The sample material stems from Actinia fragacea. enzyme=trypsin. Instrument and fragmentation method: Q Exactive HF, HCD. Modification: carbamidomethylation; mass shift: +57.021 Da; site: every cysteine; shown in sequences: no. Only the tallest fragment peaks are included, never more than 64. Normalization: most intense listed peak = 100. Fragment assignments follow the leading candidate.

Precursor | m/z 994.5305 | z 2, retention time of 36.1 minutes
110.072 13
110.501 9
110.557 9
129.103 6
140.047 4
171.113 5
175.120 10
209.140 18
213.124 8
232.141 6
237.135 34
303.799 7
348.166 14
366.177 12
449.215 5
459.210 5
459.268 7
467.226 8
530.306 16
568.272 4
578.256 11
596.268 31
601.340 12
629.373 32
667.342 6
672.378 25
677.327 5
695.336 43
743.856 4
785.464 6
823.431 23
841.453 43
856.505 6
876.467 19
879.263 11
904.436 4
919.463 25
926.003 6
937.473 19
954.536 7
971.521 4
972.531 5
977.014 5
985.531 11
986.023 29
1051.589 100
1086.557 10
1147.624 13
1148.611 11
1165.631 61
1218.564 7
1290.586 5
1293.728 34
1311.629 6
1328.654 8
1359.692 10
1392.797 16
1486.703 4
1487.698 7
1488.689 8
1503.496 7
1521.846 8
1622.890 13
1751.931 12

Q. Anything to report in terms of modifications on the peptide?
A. No reportable modification.

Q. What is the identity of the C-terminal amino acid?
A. The residue is arginine (R).

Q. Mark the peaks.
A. 175.120 y1 +R, 530.306 y4 +QNI, 629.373 y5 +V, 841.453 y7 +PD, 954.536 y8 +L, 1051.589 y9 +P, 1165.631 y10 +N, 1293.728 y11 +K, 1392.797 y12 +V, 1521.846 y13 +E, 1622.890 y14 +T, 1751.931 y15 +E, 876.467 y15 2+, 926.003 y16 2+ +V, 237.135 b2 +HV, 366.177 b3 +E, 467.226 b4 +T, 596.268 b5 +E, 695.336 b6 +V, 823.431 b7 +K, 937.473 b8 +N, 1359.692 b12, 1148.611 y10-NH3, 348.166 b3-H2O, 449.215 b4-H2O, 578.256 b5-H2O, 677.327 b6-H2O, 919.463 b8-H2O, 209.140 a2, 568.272 a5, 667.342 a6, 985.531 precursor-H2O 2+, 986.023 precursor-NH3 2+, 459.210 int VETE, 110.072 imm(H)

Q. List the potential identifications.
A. HVETEVKNPLPDVQNIR, probability 0.99

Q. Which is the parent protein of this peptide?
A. Microtubule-associated protein futsch-like (LOC116298974, A0A6P8ICI1, Actinia tenebrosa), residues 98 to 114.